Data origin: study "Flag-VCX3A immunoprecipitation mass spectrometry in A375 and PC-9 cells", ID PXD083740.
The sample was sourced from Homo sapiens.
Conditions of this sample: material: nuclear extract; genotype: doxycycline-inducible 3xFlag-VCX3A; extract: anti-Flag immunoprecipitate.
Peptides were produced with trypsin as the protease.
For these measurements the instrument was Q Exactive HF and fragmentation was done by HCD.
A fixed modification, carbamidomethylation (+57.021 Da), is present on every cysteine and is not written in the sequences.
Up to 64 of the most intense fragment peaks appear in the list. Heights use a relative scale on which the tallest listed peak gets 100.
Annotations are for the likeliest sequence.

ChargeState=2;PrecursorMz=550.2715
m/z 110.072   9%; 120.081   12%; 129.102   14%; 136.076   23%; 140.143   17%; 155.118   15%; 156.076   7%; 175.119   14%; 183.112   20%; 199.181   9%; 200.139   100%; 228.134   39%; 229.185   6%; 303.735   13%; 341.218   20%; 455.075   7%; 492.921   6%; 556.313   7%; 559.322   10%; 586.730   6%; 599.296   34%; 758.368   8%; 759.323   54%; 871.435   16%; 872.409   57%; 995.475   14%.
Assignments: y1 +R 175.119 | y5 599.296 | y6 +C 759.323 | y7 +L 872.409 | b2 +NL 228.134 | b3 +L 341.218 | a2 200.139 | F immonium 120.081 | Y immonium 136.076
Putative peptide: NLLCGFYGR 99%
Elemental formula: C49H74N14O13S; Precursor error: +0.4 ppm; Matched intensity: 66%; Bonds covered: 4 of 8; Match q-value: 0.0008; Measured neutral mass: 1098.528 Da; Residues the ladder does not order: N1-L2, G5-G8